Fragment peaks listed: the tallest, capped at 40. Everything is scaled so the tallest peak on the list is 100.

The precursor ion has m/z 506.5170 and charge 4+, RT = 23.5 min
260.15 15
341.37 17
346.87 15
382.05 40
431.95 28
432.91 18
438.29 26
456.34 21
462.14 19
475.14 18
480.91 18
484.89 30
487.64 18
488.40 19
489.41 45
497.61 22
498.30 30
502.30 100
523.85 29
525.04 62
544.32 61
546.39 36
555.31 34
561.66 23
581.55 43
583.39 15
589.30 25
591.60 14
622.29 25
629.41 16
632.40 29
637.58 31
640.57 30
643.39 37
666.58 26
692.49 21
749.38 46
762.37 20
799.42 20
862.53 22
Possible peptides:
1. [Carbamidomethyl]-SDKPHQNLAIIGHVDHGK, probability 40%
2. SDKPH[Carbamidomethyl]QNLAIIGHVDHGK, probability 15%
3. SD[Carbamidomethyl]KPHQNLAIIGHVDHGK, probability 15%
Same sequence; the site is what is uncertain.
Annotated peaks for the first candidate: b2 at 260.15, y6²⁺ at 346.87, y8²⁺ at 431.95, y4 at 456.34, y9²⁺ at 488.40, b8²⁺ at 489.41, prec-H2O⁴⁺ at 502.30, y10²⁺ at 523.85, b9²⁺ at 525.04, y5 at 555.31, b10²⁺ at 581.55, b5 at 622.29, y12²⁺ at 637.58, b12²⁺ at 666.58, y6 or y13-H2O²⁺ at 692.49, y7 at 749.38, y8 at 862.53

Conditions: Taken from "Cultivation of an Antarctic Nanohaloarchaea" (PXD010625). Experimental condition: run type: fraction series; organism: Candidatus Nanohaloarchaeum antarcticus with Halorubrum lacusprofundi (enrichment co-culture); material: cells (whole cell protein extract); extract: SDS-PAGE gel slice, in-gel trypsin digest; fraction: gel slice 52-95 kDa. Cleaved with trypsin. Spectra were acquired on Orbitrap Fusion Lumos. The fragment scans are low resolution (about ±0.5 m/z).